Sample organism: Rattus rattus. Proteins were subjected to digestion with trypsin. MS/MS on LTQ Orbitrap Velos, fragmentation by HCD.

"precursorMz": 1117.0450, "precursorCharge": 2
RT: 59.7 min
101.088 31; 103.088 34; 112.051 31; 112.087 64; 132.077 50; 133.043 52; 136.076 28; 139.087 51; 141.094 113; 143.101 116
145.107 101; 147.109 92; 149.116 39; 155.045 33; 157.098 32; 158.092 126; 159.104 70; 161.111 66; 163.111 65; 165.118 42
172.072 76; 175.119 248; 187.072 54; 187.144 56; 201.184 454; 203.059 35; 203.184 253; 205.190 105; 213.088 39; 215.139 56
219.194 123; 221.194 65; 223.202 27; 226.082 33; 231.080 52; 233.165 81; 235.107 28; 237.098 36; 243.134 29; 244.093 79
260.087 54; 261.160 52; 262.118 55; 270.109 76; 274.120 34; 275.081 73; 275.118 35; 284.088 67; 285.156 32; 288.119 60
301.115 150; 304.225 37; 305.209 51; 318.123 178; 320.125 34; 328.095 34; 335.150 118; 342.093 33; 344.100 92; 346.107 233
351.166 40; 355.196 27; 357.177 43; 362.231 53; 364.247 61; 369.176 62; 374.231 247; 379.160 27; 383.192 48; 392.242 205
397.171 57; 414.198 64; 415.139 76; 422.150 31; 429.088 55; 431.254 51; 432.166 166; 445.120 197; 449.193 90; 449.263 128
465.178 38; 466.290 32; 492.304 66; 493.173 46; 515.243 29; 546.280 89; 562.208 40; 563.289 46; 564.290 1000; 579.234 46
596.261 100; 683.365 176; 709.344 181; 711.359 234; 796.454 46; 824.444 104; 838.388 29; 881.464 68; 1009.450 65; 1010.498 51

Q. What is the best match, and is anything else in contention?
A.
#1 [iTRAQ8plex]-SGDFLGETIGNELFNC[Carbamidomethyl]R [99%]

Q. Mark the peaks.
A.
mz,ion
112.09,immonium R-NH3
133.04,immonium C(cam)
158.09,y1-NH3
175.12,y1
270.11,GET-H2O internal
285.16,IGN internal
288.12,GET internal
301.12,GNE internal
305.21,tag ion
318.12,y2-NH3
320.13,GDF internal
335.15,y2
357.18,NEL internal
364.25,a1
392.24,b1
414.20,IGNE internal
422.15,FNC[Carbamidomethyl] internal
431.25,b2-H2O
432.17,y3-NH3
449.19,y3
449.26,b2
546.28,b3-H2O
564.29,b3
579.23,y4-NH3
596.26,y4
683.37,a4
709.34,y5
711.36,b4
796.45,a5
824.44,b5
838.39,y6
881.46,b6
1009.45,y8
1010.50,b7

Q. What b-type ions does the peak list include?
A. b1, b2, b3, b4, b5, b6 and b7.

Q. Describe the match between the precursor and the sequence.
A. Against the calculated m/z of 1117.0467, the error is -1.5 ppm.

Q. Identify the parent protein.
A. Ubiquitin carboxyl-terminal hydrolase 34 (Usp34, A0A8I5ZVK3, Rattus norvegicus), residues 756 to 772.

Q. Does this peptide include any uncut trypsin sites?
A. Missed cleavages: none.